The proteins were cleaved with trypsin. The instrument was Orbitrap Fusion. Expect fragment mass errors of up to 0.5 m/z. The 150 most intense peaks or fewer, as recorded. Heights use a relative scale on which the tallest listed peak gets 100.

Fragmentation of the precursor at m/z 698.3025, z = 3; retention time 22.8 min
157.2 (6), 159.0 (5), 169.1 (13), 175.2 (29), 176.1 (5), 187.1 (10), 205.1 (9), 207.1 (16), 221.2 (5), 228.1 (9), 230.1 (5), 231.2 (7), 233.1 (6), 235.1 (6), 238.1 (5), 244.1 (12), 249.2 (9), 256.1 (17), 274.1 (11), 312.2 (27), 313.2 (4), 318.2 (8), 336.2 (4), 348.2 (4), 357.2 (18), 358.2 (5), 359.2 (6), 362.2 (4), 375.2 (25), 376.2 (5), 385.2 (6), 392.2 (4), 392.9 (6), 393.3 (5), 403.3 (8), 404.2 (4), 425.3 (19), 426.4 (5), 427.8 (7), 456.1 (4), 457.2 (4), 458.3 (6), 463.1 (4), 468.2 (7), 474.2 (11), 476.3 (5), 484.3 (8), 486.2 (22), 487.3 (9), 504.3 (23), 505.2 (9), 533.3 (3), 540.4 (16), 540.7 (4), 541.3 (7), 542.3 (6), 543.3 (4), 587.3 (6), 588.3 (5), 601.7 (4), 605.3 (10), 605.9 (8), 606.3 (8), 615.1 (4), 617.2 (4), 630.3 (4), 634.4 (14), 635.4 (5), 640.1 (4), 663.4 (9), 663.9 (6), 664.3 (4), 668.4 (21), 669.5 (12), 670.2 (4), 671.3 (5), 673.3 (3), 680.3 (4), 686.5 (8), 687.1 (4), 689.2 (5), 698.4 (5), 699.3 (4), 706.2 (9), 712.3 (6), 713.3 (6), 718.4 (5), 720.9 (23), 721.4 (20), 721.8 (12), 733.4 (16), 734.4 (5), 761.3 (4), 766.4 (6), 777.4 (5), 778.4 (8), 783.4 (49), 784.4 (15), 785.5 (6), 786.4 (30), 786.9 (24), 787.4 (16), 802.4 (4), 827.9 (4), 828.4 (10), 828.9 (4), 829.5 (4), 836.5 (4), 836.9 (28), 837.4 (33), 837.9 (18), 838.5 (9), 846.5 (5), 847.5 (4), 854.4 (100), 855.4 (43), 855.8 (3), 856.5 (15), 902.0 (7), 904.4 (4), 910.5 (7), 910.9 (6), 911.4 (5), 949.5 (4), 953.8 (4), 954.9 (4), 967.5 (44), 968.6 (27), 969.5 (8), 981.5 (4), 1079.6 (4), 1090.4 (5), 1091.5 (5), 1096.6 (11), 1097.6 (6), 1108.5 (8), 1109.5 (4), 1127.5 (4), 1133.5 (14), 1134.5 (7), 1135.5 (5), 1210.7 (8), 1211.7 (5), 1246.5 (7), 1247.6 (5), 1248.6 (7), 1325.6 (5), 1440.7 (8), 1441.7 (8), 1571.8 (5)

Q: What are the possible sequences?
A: EGSFTMDDNELADQDIHR
Chance of being right: 99%
Could also be: none in contention

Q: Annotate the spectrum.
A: 854.4: y7+, 783.4: y6+, 967.5: y8+, 855.4: y7+ isotope, 786.4: y13++, 175.2: y1+, 836.9: y14++, 312.2: y2+, 968.6: y8+ isotope, 720.9: y12++, 504.3: b5-H2O+, 668.4: y5+, 425.3: y3+, 256.1: b3-H2O+, 540.4: y4+, 784.4: y6+ isotope, 169.1: b2-H2O+, 274.1: b3+, 1096.6: y9+, 187.1: b2+, 505.2: b5-H2O+ isotope, 663.4: y11++, 1440.7: y12+, 1441.7: y12+ isotope, 1210.7: y10+, 605.9: y10++, 1108.5: b10-H2O+, 910.5: y15++, 766.4: y6-NH3+, 1097.6: y9+ isotope, 1211.7: y10+ isotope, 426.4: y3+ isotope, 1325.6: y11+, 1571.8: y13+, 949.5: y8-H2O+, 1109.5: b10-H2O+ isotope